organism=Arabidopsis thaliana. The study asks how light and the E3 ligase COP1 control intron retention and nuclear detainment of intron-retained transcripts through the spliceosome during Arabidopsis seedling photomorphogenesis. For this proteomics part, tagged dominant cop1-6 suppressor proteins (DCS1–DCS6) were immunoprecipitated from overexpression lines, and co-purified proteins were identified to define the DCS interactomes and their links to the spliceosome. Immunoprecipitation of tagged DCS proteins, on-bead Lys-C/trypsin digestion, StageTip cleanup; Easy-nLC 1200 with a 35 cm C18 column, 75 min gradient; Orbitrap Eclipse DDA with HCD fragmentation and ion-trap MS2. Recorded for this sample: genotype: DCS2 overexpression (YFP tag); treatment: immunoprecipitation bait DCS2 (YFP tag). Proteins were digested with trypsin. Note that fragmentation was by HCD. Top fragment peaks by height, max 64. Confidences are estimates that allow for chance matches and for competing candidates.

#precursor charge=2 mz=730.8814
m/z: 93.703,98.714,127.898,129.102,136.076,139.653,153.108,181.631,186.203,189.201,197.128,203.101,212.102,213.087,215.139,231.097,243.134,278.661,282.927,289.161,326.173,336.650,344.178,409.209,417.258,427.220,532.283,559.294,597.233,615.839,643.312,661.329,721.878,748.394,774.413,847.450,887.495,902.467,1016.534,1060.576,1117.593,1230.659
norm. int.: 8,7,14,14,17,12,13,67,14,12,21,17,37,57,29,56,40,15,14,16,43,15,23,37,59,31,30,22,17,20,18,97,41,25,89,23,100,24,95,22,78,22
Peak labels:
887.495	y7
661.329	y5
1016.534	y8
774.413	y6
1117.593	y9
417.258	y3
213.087	b2-H2O
231.097	b2
326.173	b3-H2O
721.878	parent-H2O++
243.134	int. EL
427.220	b4-H2O
532.283	y4
215.139	int. TL
344.178	b3
559.294	y9++
1230.659	y10
197.128	int. TL-H2O
615.839	y10++
643.312	y5-H2O
203.101	a2
129.102	y1-H2O
Top hit: ETLTELIEDNRK, very strong
Modifications: none
Mass error: -2.5 ppm
Bonds covered: 8 of 11
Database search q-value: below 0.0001
Neutral mass: 1459.748 Da
Stretches of unproven order: E1-T2, N10-K12